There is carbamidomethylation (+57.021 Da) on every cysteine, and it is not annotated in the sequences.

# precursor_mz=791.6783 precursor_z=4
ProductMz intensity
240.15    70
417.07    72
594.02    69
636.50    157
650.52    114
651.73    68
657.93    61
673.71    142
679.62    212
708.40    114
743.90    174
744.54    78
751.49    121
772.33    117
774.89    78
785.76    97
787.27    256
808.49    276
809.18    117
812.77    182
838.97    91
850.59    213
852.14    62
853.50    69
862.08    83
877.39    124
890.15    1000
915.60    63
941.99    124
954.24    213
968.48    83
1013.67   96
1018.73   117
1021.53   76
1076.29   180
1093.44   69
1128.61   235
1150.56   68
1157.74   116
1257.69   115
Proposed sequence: [Acetyl]-AARPLVTVYDEKYEATQSQIRLPAVFR (confident)
Mods: acetylation on the N-terminus | Calculated mass: 3162.6826 Da | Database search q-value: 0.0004 | Protein: Large ribosomal subunit protein uL4 (rpl-4, O02056) | Protein's organism: Caenorhabditis elegans | Measured neutral mass: 3162.684 Da
Peak assignments:
mz,ion
657.93,y11 2+
708.40,y12 2+
743.90,y13 2+
808.49,y14 2+
890.15,y15 2+
954.24,y16 2+
636.50,y16 3+
1018.73,y17 2+
679.62,y17 3+
1076.29,y18 2+
1157.74,y19 2+
772.33,y19 3+
941.99,y24 3+
650.52,b6
751.49,b7
850.59,b8
1013.67,b9
1128.61,b10
774.89,b13 2+
1257.69,b11 or y21 2+
787.27,p-H2O 4+

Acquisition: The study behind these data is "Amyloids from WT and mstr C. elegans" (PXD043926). Biological source: Caenorhabditis elegans. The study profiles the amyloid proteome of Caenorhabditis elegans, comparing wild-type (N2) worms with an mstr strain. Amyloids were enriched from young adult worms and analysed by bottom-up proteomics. The sample: strain: N2; genotype: wild type; material: whole worms; time: young adult; extract: amyloid enrichment (water-recovered, NaCl-precipitated insoluble fraction). Protease: trypsin. The mass spectrometer used was Orbitrap Fusion Lumos, with HCD as the fragmentation method. Fragment masses are of low resolution, good to about 0.5 m/z.